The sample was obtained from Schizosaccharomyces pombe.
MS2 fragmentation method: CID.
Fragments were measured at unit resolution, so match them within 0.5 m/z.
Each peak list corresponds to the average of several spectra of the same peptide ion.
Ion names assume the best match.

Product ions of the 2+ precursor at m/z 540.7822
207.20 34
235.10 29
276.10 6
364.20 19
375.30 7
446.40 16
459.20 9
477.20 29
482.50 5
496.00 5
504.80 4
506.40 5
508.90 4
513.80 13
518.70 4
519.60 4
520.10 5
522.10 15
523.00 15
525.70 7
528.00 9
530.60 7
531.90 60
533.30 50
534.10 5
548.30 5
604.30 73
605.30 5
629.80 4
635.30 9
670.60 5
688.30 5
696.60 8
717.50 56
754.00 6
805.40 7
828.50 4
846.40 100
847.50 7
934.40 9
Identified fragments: y2 +EK = 276.10, y3 +V = 375.30, y4 +A = 446.40, y5 +S = 533.30, y6 +A = 604.30, y7 +L = 717.50, y8 +E = 846.40, b2 +SF = 235.10, b3 +E = 364.20, b4 +L = 477.20, b5 +A = 548.30, b6 +S = 635.30, b8 +AV = 805.40, b9 +E = 934.40, y8-H2O = 828.50, b4-H2O = 459.20, b7-H2O = 688.30, a2 = 207.20, p-H2O^2 = 531.90, y6 iso1 = 605.30, y8 iso1 = 847.50
Matches:
1) SFELASAVEK 0.99
Mods: none | Elemental formula: C48H77N11O17 | Protein: Sporulation-specific protein 15 (spo15, Q10411)